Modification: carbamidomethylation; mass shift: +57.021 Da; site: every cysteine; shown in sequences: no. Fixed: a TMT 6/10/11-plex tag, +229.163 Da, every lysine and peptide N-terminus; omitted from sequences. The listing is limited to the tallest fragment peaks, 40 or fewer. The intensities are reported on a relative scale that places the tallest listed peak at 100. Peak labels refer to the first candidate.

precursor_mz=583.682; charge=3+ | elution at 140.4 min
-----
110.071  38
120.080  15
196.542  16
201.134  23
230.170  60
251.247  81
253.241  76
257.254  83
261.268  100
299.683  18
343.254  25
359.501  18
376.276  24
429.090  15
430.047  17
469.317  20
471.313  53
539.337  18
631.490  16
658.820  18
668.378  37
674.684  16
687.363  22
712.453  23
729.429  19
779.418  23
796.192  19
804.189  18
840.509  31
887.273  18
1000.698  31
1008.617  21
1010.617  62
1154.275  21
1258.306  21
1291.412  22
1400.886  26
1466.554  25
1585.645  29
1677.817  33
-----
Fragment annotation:
- 230.170: tag ion
- 343.254: b1+
- 376.276: y1+
- 471.313: b2+
- 539.337: y2+
- 668.378: y3+
- 712.453: b4+
- 779.418: y4-NH3+
- 840.509: b5+
Peptide: IQLQQLQEYK 0.99
Mods: only the fixed ones
Calculated monoisotopic mass: 1748.0238 Da
Bonds covered: 7 of 9
Observed mass: 1748.024 Da
Order not fixed by the main ion series: L3-Q4, L6-Q7

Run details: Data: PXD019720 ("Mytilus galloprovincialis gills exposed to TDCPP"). Derived from Mytilus galloprovincialis. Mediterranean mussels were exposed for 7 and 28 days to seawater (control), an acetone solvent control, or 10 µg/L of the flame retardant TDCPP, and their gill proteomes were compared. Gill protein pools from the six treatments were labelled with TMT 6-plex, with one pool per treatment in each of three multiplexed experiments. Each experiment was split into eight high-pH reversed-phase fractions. Recorded for this sample: run type: fraction series; material: gills; mixed conditions: control, solvent control (acetone) and TDCPP 10 µg/L at 7 and 28 days; extract: high pH reversed-phase peptide fraction; fraction: fraction 6. Enzyme used for proteolysis: trypsin. Spectra were acquired on LTQ Orbitrap Elite.